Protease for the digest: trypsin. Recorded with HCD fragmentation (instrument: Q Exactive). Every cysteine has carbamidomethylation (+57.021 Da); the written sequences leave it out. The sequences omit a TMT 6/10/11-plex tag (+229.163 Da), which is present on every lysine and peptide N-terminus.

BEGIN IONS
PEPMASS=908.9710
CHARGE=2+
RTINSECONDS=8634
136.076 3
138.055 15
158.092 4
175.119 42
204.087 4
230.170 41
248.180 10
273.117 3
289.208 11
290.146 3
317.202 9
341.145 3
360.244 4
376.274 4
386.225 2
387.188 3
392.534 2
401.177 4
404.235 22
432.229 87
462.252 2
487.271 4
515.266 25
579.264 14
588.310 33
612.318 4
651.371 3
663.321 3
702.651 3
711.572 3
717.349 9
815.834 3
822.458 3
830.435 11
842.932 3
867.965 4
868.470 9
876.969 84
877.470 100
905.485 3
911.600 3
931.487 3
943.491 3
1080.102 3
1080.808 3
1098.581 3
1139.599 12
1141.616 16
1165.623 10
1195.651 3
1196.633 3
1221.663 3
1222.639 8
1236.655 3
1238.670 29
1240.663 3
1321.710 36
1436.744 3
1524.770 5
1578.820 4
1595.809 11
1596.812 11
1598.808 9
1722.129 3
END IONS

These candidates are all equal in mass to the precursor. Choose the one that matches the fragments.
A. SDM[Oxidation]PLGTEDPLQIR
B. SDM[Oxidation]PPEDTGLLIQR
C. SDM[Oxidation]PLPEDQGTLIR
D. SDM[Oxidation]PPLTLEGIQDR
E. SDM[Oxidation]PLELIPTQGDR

Option D: SDM[Oxidation]PPLTLEGIQDR.

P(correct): 99%
Ion assignments:
158.092 → y(1)-NH3+
175.119 → y(1)+
230.170 → cleaved tag
273.117 → y(2)-NH3+
289.208 → a(1)+
290.146 → y(2)+
317.202 → b(1)+
401.177 → y(3)-NH3+
404.235 → a(2)+
432.229 → b(2)+
515.266 → b(3)-CH4SO+
579.264 → b(3)+
588.310 → y(5)+
612.318 → b(4)-CH4SO+
651.371 → internal PPLTLE
717.349 → y(6)+
822.458 → b(6)-CH4SO+
830.435 → y(7)+
876.969 → precursor-CH4SO++
877.470 → precursor-CH4SO++ iso1
931.487 → y(8)+
1141.616 → y(10)+
1165.623 → b(9)-CH4SO+
1238.670 → y(11)+
1321.710 → y(12)-CH4SO+
1436.744 → y(13)-CH4SO+
1578.820 → b(13)-CH4SO+